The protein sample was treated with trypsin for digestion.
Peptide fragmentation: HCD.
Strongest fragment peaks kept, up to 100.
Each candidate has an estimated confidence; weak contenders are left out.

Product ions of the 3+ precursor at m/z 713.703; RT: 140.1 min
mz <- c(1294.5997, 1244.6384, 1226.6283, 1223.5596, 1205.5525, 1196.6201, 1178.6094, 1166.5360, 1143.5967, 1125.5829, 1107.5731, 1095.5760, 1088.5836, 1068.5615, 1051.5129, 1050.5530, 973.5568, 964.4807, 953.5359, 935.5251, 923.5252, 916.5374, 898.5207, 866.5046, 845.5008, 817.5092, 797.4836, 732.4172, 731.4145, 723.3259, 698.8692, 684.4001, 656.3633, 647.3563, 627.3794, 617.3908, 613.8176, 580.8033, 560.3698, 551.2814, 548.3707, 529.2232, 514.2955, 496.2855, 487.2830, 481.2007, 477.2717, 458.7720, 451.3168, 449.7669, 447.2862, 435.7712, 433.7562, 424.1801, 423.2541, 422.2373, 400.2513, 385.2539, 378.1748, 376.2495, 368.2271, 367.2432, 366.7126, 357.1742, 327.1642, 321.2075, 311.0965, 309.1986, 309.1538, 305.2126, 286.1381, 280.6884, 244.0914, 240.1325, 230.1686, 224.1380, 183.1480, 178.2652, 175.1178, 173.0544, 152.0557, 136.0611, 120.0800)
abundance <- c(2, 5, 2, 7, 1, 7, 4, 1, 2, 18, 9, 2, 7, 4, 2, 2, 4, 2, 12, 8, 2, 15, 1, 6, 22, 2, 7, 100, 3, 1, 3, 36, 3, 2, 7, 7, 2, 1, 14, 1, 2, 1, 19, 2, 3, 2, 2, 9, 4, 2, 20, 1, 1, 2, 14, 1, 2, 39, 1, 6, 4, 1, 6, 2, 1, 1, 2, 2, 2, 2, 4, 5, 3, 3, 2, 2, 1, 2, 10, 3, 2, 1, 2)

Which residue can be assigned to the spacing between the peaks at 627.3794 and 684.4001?
A residue mass of 57.0215, that of glycine (G), matches the observed gap of 57.0207.

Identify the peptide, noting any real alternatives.
* [TMTpro]-AALGDLAGDSS[Phospho]LGLEPLR, probability 98%

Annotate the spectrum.
- 732.42: b5
- 385.25: y3
- 684.40: y6
- 845.50: b6
- 447.29: b2
- 514.30: y4
- 1125.58: y11-H3PO4
- 916.54: b7
- 560.37: b3
- 953.54: y9-H3PO4
- 175.12: y1
- 627.38: y5
- 1088.58: b9
- 1223.56: y11
- 797.48: y7
- 1196.62: y12-H3PO4
- 617.39: b4
- 866.50: y8-H3PO4
- 376.25: b1
- 1244.64: b11-H3PO4
- 286.14: LGD internal
- 368.23: y3-NH3
- 973.56: b8
- 1068.56: y10-H3PO4
- 173.05: GD internal
- 244.09: AGD internal
- 964.48: y8
- 357.17: ALGD internal
- 477.27: y9-H3PO4++
- 496.29: y4-H2O
- 1294.60: y12
- 305.21: whole tag
- 1051.51: y9
- 817.51: a6
- 433.76: y8-H3PO4++
- 367.24: y3-H2O
- 898.52: b7-H2O
- 1205.55: y11-H2O
- 1166.54: y10

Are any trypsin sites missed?
None.

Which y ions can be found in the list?
y1, y3, y4, y5, y6, y7, y8, y9, y10, y11 and y12.

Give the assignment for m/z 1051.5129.
At m/z 1051.5129 the ion is y9, which denotes the last 9 residues (SSLGLEPLR), charge 1+.